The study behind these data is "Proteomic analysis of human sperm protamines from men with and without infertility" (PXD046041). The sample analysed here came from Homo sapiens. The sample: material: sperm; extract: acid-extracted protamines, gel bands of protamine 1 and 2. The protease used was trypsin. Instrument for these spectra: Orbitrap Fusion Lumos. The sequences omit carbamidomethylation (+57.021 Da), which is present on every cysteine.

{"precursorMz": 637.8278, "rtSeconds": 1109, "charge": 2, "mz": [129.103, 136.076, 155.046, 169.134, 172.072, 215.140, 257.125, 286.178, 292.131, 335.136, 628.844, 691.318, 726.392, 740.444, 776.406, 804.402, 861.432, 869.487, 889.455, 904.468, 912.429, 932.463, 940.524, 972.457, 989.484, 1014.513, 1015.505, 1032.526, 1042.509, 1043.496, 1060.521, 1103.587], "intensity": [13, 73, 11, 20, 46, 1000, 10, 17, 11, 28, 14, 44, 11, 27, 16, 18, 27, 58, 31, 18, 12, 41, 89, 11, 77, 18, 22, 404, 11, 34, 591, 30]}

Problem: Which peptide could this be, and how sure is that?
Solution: {"GNYAERIGAGAPV": "very strong, 99%"}

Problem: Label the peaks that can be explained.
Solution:
| m/z | ion |
|---|---|
| 215.140 | y2 |
| 286.178 | y3 |
| 740.444 | y8 |
| 869.487 | y9 |
| 940.524 | y10 |
| 1103.587 | y11 |
| 172.072 | b2 |
| 335.136 | b3 |
| 691.318 | b6 |
| 804.402 | b7 |
| 861.432 | b8 |
| 932.463 | b9 |
| 989.484 | b10 |
| 1060.521 | b11 |
| 155.046 | b2-NH3 |
| 972.457 | b10-NH3 |
| 1042.509 | b11-H2O |
| 1043.496 | b11-NH3 |
| 776.406 | a7 |
| 904.468 | a9 |
| 1032.526 | a11 |
| 257.125 | int GAGA |
| 136.076 | immonium Y |

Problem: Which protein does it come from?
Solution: Histone H2A type 1-A (H2AC1, Q96QV6), residues 38 to 50.